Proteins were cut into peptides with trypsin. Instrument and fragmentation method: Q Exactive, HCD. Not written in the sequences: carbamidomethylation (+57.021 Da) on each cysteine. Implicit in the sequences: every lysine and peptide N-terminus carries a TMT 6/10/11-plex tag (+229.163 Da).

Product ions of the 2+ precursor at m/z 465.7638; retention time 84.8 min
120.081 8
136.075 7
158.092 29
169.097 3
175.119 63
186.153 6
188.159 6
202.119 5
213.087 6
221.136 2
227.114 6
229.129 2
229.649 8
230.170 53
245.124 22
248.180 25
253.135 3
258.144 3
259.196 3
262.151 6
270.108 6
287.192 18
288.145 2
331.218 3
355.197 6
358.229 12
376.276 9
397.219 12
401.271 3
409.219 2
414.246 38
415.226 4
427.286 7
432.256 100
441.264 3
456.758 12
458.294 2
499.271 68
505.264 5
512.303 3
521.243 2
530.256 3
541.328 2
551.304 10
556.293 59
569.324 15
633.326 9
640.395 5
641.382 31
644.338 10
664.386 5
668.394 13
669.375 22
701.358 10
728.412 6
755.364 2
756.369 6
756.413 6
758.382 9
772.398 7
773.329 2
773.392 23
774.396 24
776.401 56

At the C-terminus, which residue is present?
Arginine (R)

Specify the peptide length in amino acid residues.
Length: 7 residues.

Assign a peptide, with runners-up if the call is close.
GPDGLSR, 95%

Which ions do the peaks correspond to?
y1-NH3 (158.092), y1 (175.119), PD internal (213.087), tag ion (230.170), y2-NH3 (245.124), GLS internal (258.144), a1 (259.196), y2 (262.151), PDG internal (270.108), b1 (287.192), y4-H2O (414.246), y4-NH3 (415.226), y4 (432.256), precursor-H2O(2+) (456.758), b3 (499.271), y5-NH3 (530.256), b4 (556.293), a5 (641.382), y6 (644.338), b5 (669.375), a6 (728.412), b6 (756.413)

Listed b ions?
b1, b3, b4, b5 and b6.